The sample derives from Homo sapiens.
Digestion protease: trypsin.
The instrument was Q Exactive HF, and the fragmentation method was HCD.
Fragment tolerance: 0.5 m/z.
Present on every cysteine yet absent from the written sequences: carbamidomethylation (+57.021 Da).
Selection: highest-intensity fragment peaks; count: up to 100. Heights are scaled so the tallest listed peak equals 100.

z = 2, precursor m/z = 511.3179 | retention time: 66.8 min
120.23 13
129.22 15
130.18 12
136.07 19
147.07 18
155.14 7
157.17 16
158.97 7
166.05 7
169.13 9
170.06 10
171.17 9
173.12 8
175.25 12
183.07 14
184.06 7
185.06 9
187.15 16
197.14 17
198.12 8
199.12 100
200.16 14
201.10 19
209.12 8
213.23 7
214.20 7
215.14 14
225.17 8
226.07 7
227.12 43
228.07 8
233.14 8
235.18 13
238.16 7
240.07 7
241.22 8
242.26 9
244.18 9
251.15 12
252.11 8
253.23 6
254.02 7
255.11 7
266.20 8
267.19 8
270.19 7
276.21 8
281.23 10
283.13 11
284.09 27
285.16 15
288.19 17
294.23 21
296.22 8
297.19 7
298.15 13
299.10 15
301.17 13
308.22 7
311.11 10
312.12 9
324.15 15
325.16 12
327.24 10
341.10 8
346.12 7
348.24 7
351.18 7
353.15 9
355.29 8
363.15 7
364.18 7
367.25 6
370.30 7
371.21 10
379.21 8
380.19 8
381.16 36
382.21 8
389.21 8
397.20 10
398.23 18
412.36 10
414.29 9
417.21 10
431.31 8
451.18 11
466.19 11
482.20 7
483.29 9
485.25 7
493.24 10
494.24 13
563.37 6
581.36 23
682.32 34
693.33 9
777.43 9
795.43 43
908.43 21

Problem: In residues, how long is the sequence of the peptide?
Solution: Residues: 9.

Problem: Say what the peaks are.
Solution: 147.07 y1; 294.23 y2; 381.16 y3; 494.24 y4; 581.36 y5; 682.32 y6; 795.43 y7; 398.23 y7²⁺; 908.43 y8; 227.12 b2; 276.21 y2-H2O; 363.15 y3-H2O; 364.18 y3-NH3; 563.37 y5-H2O; 777.43 y7-H2O; 209.12 b2-H2O; 199.12 a2; 382.21 y3 isotope

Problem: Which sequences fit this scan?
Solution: LLLTSLSFK (confident, 99%)

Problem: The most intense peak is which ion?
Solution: m/z 199.12 represents a2, namely the first 2 residues (LL), charge 1+, minus CO.

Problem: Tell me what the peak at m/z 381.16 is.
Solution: The peak at m/z 381.16 is the ion y3, which here means the last 3 residues (SFK), charge 1+.